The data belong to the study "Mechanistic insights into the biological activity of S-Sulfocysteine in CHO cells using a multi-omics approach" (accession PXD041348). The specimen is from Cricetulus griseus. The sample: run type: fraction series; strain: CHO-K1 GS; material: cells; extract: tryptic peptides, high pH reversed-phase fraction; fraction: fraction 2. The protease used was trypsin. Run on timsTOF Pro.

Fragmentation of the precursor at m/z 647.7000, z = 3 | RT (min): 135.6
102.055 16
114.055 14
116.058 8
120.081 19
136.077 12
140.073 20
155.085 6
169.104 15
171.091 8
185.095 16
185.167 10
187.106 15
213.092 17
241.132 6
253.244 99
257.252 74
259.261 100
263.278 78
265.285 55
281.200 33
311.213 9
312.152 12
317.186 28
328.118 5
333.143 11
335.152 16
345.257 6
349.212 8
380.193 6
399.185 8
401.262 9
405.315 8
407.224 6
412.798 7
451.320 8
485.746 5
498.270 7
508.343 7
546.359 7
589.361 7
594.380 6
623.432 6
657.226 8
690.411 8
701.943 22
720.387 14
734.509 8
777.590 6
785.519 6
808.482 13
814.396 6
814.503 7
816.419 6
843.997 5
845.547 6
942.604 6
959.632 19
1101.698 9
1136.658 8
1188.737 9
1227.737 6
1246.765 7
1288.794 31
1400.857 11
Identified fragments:
- y6, 959.632
- y8++ +EV, 594.380
- y9 +T, 1288.794
- y12++ +DVL, 808.482
- b1 +[Acetyl]-A, 114.055
- y5-NH3, 845.547
- y6-NH3, 942.604
- Imm-E, 102.055
Rank 1: [Acetyl]-ADPDVLTEVPAALK[TMTpro]R, 90%
PTMs: acetylation on the N-terminus and a TMTpro tag on K14
Formula: C80[13C]7H146N20[15N]2O27
Theoretical neutral mass: 1940.0903 Da
Precursor error: -6.3 ppm
Bond coverage: 5 of 14
Precursor neutral mass: 1940.078 Da
Residues whose order the peaks leave open: D2-P3, D4-L6, E8-V9, P10-R15